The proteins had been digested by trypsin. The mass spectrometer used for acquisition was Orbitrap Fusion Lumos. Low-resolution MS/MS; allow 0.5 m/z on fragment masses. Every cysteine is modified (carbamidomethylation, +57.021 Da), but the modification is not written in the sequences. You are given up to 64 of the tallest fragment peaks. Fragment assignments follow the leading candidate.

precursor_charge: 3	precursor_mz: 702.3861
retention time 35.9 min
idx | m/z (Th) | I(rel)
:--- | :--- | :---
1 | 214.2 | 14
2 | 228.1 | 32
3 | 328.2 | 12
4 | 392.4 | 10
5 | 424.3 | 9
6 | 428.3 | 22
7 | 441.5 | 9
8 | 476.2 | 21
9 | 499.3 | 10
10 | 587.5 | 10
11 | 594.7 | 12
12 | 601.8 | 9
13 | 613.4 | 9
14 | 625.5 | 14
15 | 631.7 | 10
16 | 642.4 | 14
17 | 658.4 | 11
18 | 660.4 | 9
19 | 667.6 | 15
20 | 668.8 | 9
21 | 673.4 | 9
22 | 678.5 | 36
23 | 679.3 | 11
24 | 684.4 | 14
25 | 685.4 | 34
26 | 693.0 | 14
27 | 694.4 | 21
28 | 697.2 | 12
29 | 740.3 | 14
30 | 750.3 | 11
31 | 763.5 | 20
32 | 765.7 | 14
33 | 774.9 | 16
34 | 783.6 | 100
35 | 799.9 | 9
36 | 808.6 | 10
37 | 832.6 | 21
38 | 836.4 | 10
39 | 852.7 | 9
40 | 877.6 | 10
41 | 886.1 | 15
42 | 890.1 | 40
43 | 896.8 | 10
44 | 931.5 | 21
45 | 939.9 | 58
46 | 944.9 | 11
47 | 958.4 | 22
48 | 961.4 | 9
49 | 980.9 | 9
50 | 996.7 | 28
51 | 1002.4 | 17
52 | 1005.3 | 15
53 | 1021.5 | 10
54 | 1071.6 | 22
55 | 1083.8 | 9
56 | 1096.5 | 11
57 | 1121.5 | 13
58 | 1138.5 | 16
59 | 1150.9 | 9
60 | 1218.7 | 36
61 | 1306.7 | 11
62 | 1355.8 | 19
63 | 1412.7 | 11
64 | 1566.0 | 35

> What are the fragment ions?
428.3 y4; 499.3 y5; 1071.6 y10; 1218.7 y11; 1355.8 y12; 678.5 y12++; 1566.0 y14; 783.6 y14++; 890.1 y16++; 939.9 y17++; 996.7 y18++; 228.1 b2; 631.7 b11++; 424.3 b4-NH3

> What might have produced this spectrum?
INVNVPIHFLNEESAPAIK, 0.99

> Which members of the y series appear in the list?
y4, y5, y10, y11, y12, y14, y16, y17 and y18.

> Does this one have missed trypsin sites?
None were missed.